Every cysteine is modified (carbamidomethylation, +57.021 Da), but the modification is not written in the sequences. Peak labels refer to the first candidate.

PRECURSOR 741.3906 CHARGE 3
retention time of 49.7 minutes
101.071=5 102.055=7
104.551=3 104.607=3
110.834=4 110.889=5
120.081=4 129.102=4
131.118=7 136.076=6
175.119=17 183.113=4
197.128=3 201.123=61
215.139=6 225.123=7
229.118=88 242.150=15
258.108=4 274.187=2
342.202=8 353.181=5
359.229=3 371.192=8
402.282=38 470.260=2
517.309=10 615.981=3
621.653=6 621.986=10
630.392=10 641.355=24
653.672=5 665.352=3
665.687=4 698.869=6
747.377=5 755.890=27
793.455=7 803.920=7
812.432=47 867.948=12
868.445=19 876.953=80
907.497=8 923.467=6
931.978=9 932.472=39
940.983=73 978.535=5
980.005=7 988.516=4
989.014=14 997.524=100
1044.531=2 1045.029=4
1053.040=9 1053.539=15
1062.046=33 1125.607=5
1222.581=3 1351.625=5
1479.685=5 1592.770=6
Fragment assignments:
imm(Q)	101.07
imm(E)	102.06
imm(F)	120.08
imm(Y)	136.08
y1+	175.12
a2+	201.12
b2+	229.12
int. LQ	242.15
int. QE	258.11
y2+	274.19
b3+	342.20
int. ELQ-H2O	353.18
int. ELQ	371.19
y3+	402.28
b4+	470.26
y4+	517.31
y5+	630.39
y10++	641.36
y16+++	665.35
y16+++ isotope	665.69
y11++	698.87
y12-NH3++	747.38
y12++	755.89
y6+	793.46
y13-NH3++	803.92
y13++	812.43
y14-H2O++	867.95
y14-NH3++	868.45
y14++	876.95
y7+	907.50
y15-H2O++	931.98
y15-NH3++	932.47
y15++	940.98
y8+	978.54
y16-H2O++	988.52
y16-NH3++	989.01
y16++	997.52
y17-H2O++	1053.04
y17-NH3++	1053.54
y17++	1062.05
y9+	1125.61
b13+	1592.77
Match: VELQELNDRFANYIDKVR
Match probability: 0.99
PTMs: none; Elemental formula: C98H156N28O31; Calculated monoisotopic mass: 2221.1491 Da; Share of listed intensity explained: 89%; Bonds covered: 17 of 17; Protein: Vimentin (VIM, P08670); Protein positions: 105-122; Organism: Homo sapiens; Residues the ladder does not order: none

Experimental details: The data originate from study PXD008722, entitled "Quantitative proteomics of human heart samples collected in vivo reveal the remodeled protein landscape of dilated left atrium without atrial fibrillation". Source organism: Homo sapiens. Sample details: material: right atrium biopsy; clinical group: mitral valve regurgitation; fraction: 5. enzyme=trypsin. Spectra were acquired by HCD fragmentation; the instrument was Q Exactive.